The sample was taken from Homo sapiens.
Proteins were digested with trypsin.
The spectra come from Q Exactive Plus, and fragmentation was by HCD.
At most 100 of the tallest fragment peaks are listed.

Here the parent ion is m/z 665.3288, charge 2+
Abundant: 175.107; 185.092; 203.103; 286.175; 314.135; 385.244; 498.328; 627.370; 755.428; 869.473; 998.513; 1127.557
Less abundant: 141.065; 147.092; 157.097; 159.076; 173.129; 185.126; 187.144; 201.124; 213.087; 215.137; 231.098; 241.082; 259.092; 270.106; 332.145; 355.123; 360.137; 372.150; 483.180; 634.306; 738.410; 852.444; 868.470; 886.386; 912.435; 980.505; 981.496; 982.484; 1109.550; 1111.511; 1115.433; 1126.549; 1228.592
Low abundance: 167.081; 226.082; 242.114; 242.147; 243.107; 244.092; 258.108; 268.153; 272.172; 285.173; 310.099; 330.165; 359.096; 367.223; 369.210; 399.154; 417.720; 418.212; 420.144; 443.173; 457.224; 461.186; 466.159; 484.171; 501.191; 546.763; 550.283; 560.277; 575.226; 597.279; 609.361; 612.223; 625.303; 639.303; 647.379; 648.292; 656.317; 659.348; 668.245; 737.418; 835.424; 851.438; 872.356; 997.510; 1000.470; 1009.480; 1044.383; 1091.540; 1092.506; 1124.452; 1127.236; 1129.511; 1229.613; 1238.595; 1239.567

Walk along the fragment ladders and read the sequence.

The precursor at m/z 665.3288 with charge 2+ has a neutral mass of 1328.643 Da.

y ladder (C-terminus first), start = water + proton (19.018):
y1 185.126: +166.108 = R(+10.01)
y2 286.175: +101.049 = T
y3 385.244: +99.069 = V
y4 498.328: +113.084 = L/I
y5 627.370: +129.042 = E
y6 755.428: +128.058 = Q
y7 869.473: +114.045 = N
y8 998.513: +129.040 = E
y9 1127.557: +129.044 = E
Remaining mass between the last y ion and MH+: 202.09 = a gap consistent with A + M, or C + V, or T + T

From a start of one proton (1.007), the b ions read from the N-terminal end:
b2 203.103: +202.096 = a gap consistent with A + M, or C + V, or T + T
b3 332.145: +129.042 = E
b4 461.186: +129.041 = E
b5 575.226: +114.040 = N

So far the sequence reads [202.096]EENQELVTR[+10.0083], with masses in place of the unread parts. Read L as L or I.

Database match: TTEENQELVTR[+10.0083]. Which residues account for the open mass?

Gap 202.096 -> TT (202.095)
The whole peptide comes to 1328.645 Da, against 1328.643 measured.

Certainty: 99%
Fragment assignments:
| m/z | ion |
|---|---|
| 185.126 | y1+ |
| 286.175 | y2+ |
| 385.244 | y3+ |
| 498.328 | y4+ |
| 627.370 | y5+ |
| 755.428 | y6+ |
| 869.473 | y7+ |
| 998.513 | y8+ |
| 1127.557 | y9+ |
| 203.103 | b2+ |
| 332.145 | b3+ |
| 461.186 | b4+ |
| 575.226 | b5+ |
| 609.361 | y5-H2O+ |
| 737.418 | y6-H2O+ |
| 369.210 | y6-H2O++ |
| 852.444 | y7-NH3+ |
| 980.505 | y8-H2O+ |
| 981.496 | y8-NH3+ |
| 1109.550 | y9-H2O+ |
| 185.092 | b2-H2O+ |
| 314.135 | b3-H2O+ |
| 443.173 | b4-H2O+ |
| 175.107 | a2+ |
| 173.129 | internal VT-CO |
| 201.124 | internal VT |
| 213.087 | internal TE-H2O |
| 226.082 | internal EN-H2O |
| 231.098 | internal TE |
| 241.082 | internal EE-H2O |
| 243.107 | internal NQ |
| 244.092 | internal EN |
| 258.108 | internal QE |
| 259.092 | internal EE |
| 360.137 | internal TEE |
| 372.150 | internal ENQ |
| 501.191 | internal EENQ |